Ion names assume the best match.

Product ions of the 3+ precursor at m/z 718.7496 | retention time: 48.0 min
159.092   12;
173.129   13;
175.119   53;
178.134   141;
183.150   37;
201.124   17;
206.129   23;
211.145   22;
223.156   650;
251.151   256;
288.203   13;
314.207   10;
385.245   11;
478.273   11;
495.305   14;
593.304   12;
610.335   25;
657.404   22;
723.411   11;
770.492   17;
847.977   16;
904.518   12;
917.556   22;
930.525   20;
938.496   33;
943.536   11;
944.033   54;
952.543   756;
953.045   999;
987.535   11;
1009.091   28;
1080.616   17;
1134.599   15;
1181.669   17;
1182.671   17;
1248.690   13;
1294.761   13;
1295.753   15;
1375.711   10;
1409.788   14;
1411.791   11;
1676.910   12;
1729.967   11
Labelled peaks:
953.05 y16++ iso1
952.54 y16++
223.16 a2+
251.15 b2+
944.03 y16-NH3++
175.12 y1+
183.15 int. IP-CO
1009.09 y17++
610.34 b11-H2O++
657.40 y5+
917.56 y7+
211.15 int. IP
1182.67 y9+ iso1
1080.62 y8+
770.49 y6+
1181.67 y9+
1295.75 y10+ iso1
1409.79 y11+
495.31 int. PIAGR
1294.76 y10+
288.20 y2+
1676.91 y14-NH3+
943.54 y16-H2O++
478.27 b9-H2O++
Candidates:
#1 HIPIAGRDITYFIQQLLR | 0.99
Share of listed intensity explained: 88%
Backbone bonds with an ion: 11 of 17
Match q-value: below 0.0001
Precursor neutral mass: 2153.227 Da

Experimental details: Taxon: Homo sapiens. Recorded for this sample: material: primary hepatic stellate cells; treatment: vehicle (PBS); time: 1 h; extract: anti-His tag co-immunoprecipitation. Digestion was done with trypsin. The peptide ions were fragmented by HCD; the mass spectrometer was Orbitrap Fusion.